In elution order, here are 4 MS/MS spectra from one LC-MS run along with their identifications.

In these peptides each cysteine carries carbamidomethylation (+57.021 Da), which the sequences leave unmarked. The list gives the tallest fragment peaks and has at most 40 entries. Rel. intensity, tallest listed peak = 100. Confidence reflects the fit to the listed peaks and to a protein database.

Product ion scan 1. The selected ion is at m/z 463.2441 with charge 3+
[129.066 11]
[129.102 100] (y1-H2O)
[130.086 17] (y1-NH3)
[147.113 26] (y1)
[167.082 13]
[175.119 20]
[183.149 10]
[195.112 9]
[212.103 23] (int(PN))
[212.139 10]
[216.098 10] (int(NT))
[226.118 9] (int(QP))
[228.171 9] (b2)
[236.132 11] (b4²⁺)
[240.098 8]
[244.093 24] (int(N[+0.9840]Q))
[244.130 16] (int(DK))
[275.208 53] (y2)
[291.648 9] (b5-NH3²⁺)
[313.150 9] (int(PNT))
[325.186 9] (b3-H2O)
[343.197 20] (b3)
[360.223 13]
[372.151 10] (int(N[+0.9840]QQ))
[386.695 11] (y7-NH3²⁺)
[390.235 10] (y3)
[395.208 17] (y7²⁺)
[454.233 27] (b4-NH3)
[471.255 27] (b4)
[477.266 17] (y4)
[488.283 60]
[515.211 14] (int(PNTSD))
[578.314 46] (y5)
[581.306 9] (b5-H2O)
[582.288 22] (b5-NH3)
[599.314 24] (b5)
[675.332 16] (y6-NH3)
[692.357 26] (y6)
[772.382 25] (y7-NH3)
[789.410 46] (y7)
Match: KVN[+0.9840]QQPNTSDKK
Probability: 0.90
Other contenders: KVNQ[+0.9840]QPNTSDKK (0.10)
The fragments leave the site open.
Modifications: deamidation on N3
Matched intensity: 82%
Protein's organism: Homo sapiens
Order not shown by the fragments: K1-V2

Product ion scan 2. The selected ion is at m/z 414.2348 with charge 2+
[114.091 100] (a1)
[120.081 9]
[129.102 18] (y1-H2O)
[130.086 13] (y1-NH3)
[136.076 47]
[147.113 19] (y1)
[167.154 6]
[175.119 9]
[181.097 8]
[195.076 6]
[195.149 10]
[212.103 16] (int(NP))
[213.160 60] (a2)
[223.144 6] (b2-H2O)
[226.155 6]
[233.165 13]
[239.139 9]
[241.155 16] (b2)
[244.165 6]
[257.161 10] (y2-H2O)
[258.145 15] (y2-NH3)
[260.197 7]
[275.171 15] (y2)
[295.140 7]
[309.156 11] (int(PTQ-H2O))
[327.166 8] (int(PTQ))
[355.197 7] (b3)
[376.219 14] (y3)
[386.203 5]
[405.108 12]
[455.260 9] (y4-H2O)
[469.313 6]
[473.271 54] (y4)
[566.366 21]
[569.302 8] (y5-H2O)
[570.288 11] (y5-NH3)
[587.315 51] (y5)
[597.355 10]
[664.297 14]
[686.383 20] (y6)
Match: [+42.0106]-VVNPTQK
Probability: 0.99
Modifications: acetylation on the N-terminus
Matched intensity: 70%
Order not shown by the fragments: none

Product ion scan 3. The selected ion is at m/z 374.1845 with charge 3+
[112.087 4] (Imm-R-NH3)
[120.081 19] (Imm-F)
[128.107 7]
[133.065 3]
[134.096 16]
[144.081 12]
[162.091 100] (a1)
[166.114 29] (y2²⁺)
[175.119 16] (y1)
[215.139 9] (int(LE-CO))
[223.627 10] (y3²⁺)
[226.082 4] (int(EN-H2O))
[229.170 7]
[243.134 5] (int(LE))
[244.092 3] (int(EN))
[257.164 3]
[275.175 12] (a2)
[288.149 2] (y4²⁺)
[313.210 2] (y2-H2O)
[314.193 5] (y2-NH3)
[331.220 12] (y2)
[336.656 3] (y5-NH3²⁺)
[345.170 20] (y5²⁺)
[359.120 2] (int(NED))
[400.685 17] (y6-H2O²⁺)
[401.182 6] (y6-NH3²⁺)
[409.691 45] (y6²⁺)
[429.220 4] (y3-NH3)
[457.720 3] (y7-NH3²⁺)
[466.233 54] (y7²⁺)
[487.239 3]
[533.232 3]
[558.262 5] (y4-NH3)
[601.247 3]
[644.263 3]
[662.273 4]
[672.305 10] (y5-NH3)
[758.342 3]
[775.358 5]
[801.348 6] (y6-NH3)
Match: [+42.0106]-FLENEDRR
Probability: 0.99
Modifications: acetylation on the N-terminus
Matched intensity: 85%
Protein's organism: Homo sapiens
Order not shown by the fragments: none

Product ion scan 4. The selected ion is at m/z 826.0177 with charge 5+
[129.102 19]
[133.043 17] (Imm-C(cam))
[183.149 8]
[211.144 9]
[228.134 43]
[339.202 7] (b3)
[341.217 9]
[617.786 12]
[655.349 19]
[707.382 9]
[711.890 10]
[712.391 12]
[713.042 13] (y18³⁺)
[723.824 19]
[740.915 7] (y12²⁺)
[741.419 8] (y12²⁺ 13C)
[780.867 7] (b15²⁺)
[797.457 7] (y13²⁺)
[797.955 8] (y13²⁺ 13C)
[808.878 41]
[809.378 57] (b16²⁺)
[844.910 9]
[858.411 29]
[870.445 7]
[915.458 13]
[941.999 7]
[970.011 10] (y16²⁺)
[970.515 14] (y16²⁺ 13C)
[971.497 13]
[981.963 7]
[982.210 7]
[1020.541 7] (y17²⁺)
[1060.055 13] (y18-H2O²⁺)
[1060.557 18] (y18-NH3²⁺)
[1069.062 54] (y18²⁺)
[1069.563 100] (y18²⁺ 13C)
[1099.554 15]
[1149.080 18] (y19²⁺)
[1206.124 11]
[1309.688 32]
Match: [+42.0106]-KAPDAGGCLHADPDLGVLCPTGCQLQEALLQQERPIR
Probability: 0.90
Modifications: acetylation on the N-terminus
Matched intensity: 50%
Protein's organism: Homo sapiens
Order not shown by the fragments: K1-P3, D4-L15, V17-L18, G22-Q24, Q26-R37

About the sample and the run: Sample source (organism): Homo sapiens. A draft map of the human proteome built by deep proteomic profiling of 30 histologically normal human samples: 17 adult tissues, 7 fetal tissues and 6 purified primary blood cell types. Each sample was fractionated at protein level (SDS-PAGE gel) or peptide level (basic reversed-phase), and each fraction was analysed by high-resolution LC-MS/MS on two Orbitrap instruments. Conditions of this sample: clinical group: histologically normal; time: adult; material: urinary bladder; extract: SDS-PAGE gel protein fractionation; method: gel fractionation, LTQ Orbitrap Elite; fraction: 13. The digest was prepared with trypsin. Fragmentation technique: HCD.